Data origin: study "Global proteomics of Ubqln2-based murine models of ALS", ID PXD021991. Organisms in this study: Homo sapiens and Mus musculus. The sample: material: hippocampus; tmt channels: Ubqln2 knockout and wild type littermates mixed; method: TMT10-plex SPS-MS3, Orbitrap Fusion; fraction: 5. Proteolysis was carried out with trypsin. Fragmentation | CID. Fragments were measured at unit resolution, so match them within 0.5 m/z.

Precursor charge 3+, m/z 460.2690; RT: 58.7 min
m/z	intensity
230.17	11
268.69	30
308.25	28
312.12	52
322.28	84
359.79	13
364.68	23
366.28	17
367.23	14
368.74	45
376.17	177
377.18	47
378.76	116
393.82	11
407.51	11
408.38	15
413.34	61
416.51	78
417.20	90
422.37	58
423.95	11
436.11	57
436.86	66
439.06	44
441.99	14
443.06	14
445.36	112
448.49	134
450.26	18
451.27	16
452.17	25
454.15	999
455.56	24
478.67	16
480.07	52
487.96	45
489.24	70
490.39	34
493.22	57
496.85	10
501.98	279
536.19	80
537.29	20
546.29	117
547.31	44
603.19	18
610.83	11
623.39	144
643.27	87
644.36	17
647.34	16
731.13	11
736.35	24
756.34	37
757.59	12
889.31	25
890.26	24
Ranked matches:
1) (tmt)-HIYLSC(cam)K(tmt) | 99%
Matched intensity: 63% | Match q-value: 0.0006 | Order taken from the database: H1-Y3
Assigned peaks: {"y1": 376.17, "y2": 536.19, "y2²⁺": 268.69, "y3": 623.39, "y3²⁺": 312.12, "y4": 736.35, "y4²⁺": 368.74, "b3": 643.27, "b3²⁺": 322.28, "b4": 756.34, "b4²⁺": 378.76, "b5²⁺": 422.37, "b6²⁺": 501.98, "b6-H2O²⁺": 493.22, "a2": 452.17, "parent-H2O³⁺": 454.15, "y1 iso1": 377.18, "y2 iso1": 537.29, "b3 iso1": 644.36}